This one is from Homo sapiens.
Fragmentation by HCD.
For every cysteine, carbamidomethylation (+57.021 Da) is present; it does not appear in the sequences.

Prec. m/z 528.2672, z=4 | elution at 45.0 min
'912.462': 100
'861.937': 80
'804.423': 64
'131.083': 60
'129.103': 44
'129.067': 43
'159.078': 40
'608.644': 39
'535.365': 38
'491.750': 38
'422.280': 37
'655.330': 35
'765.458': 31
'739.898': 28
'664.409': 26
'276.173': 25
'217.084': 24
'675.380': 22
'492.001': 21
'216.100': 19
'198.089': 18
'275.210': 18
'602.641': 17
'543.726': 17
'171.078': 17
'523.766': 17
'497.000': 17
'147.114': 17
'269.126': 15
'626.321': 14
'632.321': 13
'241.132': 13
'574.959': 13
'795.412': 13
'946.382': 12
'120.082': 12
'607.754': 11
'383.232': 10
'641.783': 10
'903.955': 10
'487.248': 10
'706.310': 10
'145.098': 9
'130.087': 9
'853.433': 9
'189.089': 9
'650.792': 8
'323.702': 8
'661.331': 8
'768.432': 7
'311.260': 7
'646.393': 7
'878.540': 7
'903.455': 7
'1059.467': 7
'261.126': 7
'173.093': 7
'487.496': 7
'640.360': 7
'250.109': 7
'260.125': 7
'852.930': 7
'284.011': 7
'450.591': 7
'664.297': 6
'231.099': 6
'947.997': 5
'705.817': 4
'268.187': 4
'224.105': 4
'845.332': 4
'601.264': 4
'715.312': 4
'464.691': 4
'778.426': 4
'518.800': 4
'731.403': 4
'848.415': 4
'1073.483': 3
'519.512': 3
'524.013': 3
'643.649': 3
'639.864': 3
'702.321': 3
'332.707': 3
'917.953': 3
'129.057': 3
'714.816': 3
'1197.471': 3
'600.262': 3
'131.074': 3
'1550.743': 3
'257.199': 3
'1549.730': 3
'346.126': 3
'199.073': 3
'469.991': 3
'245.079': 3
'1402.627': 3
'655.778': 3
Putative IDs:
1) GASATDEEARDELTEIFKK [99%]
Elemental formula: C89H144N24O35
Mass error: +8.1 ppm
Share of listed intensity explained: 74%
Backbone bonds with an ion: 15 of 18
Precursor neutral mass: 2109.040 Da
Marked peaks:
* 120.082 = imm(F)
* 129.067 = b2
* 129.103 = y1-H2O
* 130.087 = y1-NH3
* 131.083 = int(AS-CO)
* 145.098 = int(AT-CO)
* 147.114 = y1
* 159.078 = int(AS)
* 173.093 = int(AT)
* 189.089 = int(TD-CO)
* 198.089 = b3-H2O
* 199.073 = int(TD-H2O)
* 216.100 = b3
* 217.084 = int(TD)
* 231.099 = int(TE)
* 245.079 = int(DE)
* 257.199 = y2-H2O
* 260.125 = int(SAT)
* 268.187 = y4 2+
* 269.126 = b4-H2O
* 275.210 = y2
* 276.173 = int(FK)
* 323.702 = y5-H2O 2+
* 332.707 = y5 2+
* 346.126 = int(TDE)
* 383.232 = y6 2+
* 422.280 = y3
* 450.591 = y11 3+
* 523.766 = p-H2O 4+
* 524.013 = p-NH3 4+
* 535.365 = y4
* 543.726 = b11-NH3 2+
* 574.959 = y14 3+
* 607.754 = b12-H2O 2+
* 608.644 = y15 3+
* 632.321 = y16 3+
* 639.864 = y10 2+
* 646.393 = y5-H2O
* 661.331 = y17 3+
* 664.297 = b13-H2O 2+
* 664.409 = y5
* 675.380 = y11 2+
* 714.816 = b14-H2O 2+
* 715.312 = b14-NH3 2+
* 739.898 = y12 2+
* 765.458 = y6
* 795.412 = y13-H2O 2+
* 804.423 = y13 2+
* 852.930 = y14-H2O 2+
* 853.433 = y14-H2O 2+ M+1
* 861.937 = y14 2+
* 878.540 = y7
* 903.455 = y15-H2O 2+
* 903.955 = y15-NH3 2+
* 912.462 = y15 2+